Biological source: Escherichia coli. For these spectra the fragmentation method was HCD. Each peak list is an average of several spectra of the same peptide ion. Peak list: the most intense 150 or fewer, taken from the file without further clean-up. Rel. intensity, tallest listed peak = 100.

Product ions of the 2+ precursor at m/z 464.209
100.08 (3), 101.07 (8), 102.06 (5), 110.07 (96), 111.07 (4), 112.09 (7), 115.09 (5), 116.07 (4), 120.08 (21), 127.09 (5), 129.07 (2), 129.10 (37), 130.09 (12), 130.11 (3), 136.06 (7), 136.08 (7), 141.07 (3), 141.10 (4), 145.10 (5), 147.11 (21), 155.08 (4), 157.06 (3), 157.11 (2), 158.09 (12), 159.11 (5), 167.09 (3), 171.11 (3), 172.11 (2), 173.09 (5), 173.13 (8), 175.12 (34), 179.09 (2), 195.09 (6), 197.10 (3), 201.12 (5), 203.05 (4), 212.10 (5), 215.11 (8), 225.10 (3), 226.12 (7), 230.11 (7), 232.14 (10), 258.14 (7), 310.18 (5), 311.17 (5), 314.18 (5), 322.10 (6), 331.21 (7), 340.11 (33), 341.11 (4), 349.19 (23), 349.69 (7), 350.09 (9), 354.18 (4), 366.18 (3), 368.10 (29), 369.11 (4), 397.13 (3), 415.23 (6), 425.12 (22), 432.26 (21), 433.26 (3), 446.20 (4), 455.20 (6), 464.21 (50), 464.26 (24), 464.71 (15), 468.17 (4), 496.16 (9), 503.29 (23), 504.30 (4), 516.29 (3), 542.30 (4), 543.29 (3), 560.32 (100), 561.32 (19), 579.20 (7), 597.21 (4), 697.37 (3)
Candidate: C[Pyro-carbamidomethyl]SHGATVGR
ID confidence: 99%
Theoretical neutral mass: 926.4028 Da | Intensity explained: 76% | Bond coverage: 7 of 8 | Protein's organism: Escherichia coli | Order not shown by the fragments: C1-S2
Interpreted peaks: 101.07 (int(GA-CO)); 110.07 (imm H); 111.07 (imm H isotope); 112.09 (imm R-NH3); 129.07 (int(GA)); 145.10 (int(AT-CO)); 155.08 (int(AT-H2O)); 157.11 (y1-H2O+); 158.09 (y1-NH3+); 167.09 (int(HG-CO)); 173.09 (int(AT)); 173.13 (int(TV-CO)); 175.12 (y1+); 195.09 (int(HG)); 197.10 (int(SH-CO)); 201.12 (int(TV)); 203.05 (a2+); 212.10 (int(GAT-H2O)); 215.11 (y2-NH3+); 225.10 (int(SH)); 230.11 (int(GAT)); 232.14 (y2+); 258.14 (int(TVG)); 314.18 (y3-NH3+); 331.21 (y3+); 340.11 (a3+); 341.11 (a3+ isotope); 349.19 (y7++); 349.69 (y7++ isotope); 350.09 (b3-H2O+); 368.10 (b3+); 369.11 (b3+ isotope); 397.13 (a4+); 415.23 (y4-NH3+); 425.12 (b4+); 432.26 (y4+); 433.26 (y4+ isotope); 455.20 (parent-H2O++); 464.21 (parent++); 464.71 (parent++ isotope); 468.17 (a5+); 496.16 (b5+); 503.29 (y5+); 504.30 (y5+ isotope); 542.30 (y6-H2O+); 543.29 (y6-NH3+); 560.32 (y6+); 561.32 (y6+ isotope); 579.20 (b6-H2O+); 597.21 (b6+); 697.37 (y7+)